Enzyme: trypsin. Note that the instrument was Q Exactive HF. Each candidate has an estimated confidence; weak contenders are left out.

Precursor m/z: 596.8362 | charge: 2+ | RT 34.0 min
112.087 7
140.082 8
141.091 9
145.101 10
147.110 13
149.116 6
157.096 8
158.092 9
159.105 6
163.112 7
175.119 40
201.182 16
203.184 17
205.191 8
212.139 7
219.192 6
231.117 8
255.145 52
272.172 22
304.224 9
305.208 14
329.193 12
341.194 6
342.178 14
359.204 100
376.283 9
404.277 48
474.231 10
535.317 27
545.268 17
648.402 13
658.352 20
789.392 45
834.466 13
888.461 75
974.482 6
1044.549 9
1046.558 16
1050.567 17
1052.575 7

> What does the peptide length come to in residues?
8 residues.

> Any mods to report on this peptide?
Yes, it is modified: an iTRAQ 8-plex tag on the N-terminus.

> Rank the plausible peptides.
[+304.2054]-VMLADSPR (confidence 0.99)

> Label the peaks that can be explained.
175.119 y1, 272.172 y2, 359.204 y3, 474.231 y4, 545.268 y5, 658.352 y6, 789.392 y7, 404.277 b1, 535.317 b2, 648.402 b3, 834.466 b5, 158.092 y1-NH3, 255.145 y2-NH3, 341.194 y3-H2O, 342.178 y3-NH3, 376.283 a1, 112.087 Imm-R-NH3

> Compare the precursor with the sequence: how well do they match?
The m/z calculates to 596.8367, so the error is -0.8 ppm.

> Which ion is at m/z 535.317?
m/z 535.317 is labelled b2, which refers to the first 2 residues (VM), charge 1+.

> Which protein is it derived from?
RNA-binding protein 45 (A0A8C2NWX3), residues 505 to 512 (not unique: other genes encoding it, 2).